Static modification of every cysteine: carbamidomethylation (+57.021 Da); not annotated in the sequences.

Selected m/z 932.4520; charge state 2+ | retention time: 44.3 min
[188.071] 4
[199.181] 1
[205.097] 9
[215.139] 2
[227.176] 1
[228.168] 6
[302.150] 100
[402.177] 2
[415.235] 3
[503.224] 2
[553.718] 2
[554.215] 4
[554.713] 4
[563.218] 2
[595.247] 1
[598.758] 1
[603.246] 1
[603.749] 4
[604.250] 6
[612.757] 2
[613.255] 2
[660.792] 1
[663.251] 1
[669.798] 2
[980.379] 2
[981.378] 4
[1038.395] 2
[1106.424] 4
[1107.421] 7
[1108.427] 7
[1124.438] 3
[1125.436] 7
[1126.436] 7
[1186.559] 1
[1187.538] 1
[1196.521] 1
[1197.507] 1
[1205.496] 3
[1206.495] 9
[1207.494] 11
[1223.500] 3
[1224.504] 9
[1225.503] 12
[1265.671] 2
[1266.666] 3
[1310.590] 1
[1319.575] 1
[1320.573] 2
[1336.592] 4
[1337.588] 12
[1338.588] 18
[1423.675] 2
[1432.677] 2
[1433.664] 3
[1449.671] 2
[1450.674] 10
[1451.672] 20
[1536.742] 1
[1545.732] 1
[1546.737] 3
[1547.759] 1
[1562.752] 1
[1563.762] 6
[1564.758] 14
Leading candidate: TYHTCTTDGSVLLIPW (very strong)
Modified residues: only the fixed ones
Elemental formula: C84H126N20O26S
Error: +1.2 ppm
From protein: Fibronectin type-II domain-containing protein (LOC100070087, A0A3Q2HNU3)
Taxon: Equus caballus
Neutral mass: 1862.889 Da
Stretches of unproven order: T1-H3, T6-D8, G9-S10
Marked peaks:
[188.071] 4 = unknown
[199.181] 1 = unknown
[205.097] 9 = y1
[215.139] 2 = unknown
[227.176] 1 = unknown
[228.168] 6 = unknown
[302.150] 100 = y2
[402.177] 2 = b3
[415.235] 3 = y3
[503.224] 2 = b4
[553.718] 2 = b10-H2O^2
[554.215] 4 = unknown
[554.713] 4 = unknown
[563.218] 2 = unknown
[595.247] 1 = unknown
[598.758] 1 = unknown
[603.246] 1 = b11-H2O^2
[603.749] 4 = unknown
[604.250] 6 = unknown
[612.757] 2 = unknown
[613.255] 2 = unknown
[660.792] 1 = unknown
[663.251] 1 = b5
[669.798] 2 = unknown
[980.379] 2 = b8
[981.378] 4 = unknown
[1038.395] 2 = unknown
[1106.424] 4 = b10-H2O
[1107.421] 7 = unknown
[1108.427] 7 = unknown
[1124.438] 3 = b10
[1125.436] 7 = unknown
[1126.436] 7 = unknown
[1186.559] 1 = unknown
[1187.538] 1 = unknown
[1196.521] 1 = unknown
[1197.507] 1 = unknown
[1205.496] 3 = b11-H2O
[1206.495] 9 = unknown
[1207.494] 11 = unknown
[1223.500] 3 = b11
[1224.504] 9 = unknown
[1225.503] 12 = unknown
[1265.671] 2 = unknown
[1266.666] 3 = unknown
[1310.590] 1 = unknown
[1319.575] 1 = unknown
[1320.573] 2 = unknown
[1336.592] 4 = b12
[1337.588] 12 = unknown
[1338.588] 18 = unknown
[1423.675] 2 = unknown
[1432.677] 2 = unknown
[1433.664] 3 = unknown
[1449.671] 2 = b13
[1450.674] 10 = unknown
[1451.672] 20 = unknown
[1536.742] 1 = unknown
[1545.732] 1 = unknown
[1546.737] 3 = unknown
[1547.759] 1 = unknown
[1562.752] 1 = b14
[1563.762] 6 = unknown
[1564.758] 14 = unknown

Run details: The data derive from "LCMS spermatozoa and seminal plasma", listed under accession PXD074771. Taxonomy: Equus caballus. Conditions of this sample: material: seminal plasma. enzyme=trypsin. Instrument: Q Exactive HF, HCD.